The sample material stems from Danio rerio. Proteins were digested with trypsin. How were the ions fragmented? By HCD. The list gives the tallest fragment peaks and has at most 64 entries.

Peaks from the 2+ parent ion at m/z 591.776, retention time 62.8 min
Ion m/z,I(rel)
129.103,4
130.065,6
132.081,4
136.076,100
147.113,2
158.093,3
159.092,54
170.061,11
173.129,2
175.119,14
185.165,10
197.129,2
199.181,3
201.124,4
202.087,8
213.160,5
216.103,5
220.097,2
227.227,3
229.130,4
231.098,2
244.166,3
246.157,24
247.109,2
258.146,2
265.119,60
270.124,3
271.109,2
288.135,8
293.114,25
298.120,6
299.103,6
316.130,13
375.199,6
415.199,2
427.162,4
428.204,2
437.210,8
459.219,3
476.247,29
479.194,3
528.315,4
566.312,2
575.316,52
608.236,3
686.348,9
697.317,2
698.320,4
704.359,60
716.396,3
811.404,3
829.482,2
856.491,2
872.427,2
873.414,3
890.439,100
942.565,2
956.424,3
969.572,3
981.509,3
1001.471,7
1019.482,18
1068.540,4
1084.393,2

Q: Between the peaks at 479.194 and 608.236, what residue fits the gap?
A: That is a gap of 129.042, so it matches glutamate (E) (residue mass 129.043).

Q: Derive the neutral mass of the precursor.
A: Subtract 1.00728 from the m/z and multiply the result by 2: 1181.537 Da.

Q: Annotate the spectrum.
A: 175.12 is y1 +R | 246.16 is y2 +A | 375.20 is y3 +E | 476.25 is y4 +T | 575.32 is y5 +V | 704.36 is y6 +E | 890.44 is y7 +W | 1019.48 is y8 +E | 293.11 is b2 +YE | 479.19 is b3 +W | 608.24 is b4 +E | 158.09 is y1-NH3 | 229.13 is y2-NH3 | 459.22 is y4-NH3 | 686.35 is y6-H2O | 872.43 is y7-H2O | 873.41 is y7-NH3 | 437.21 is y7-NH3++ | 1001.47 is y8-H2O | 265.12 is a2 | 173.13 is internal VT-CO | 201.12 is internal VT | 231.10 is internal TE | 288.14 is internal EW-CO | 298.12 is internal EW-H2O | 316.13 is internal EW | 415.20 is internal WEV | 136.08 is immonium Y | 159.09 is immonium W

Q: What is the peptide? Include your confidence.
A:
- YEWEVTEAR 99%
Looks chimeric with: QLLISTPGNIK (2+, m/z 592.36): 147.11 is y1 | 528.32 is y5 | 716.40 is y7 | 829.48 is y8 | 942.57 is y9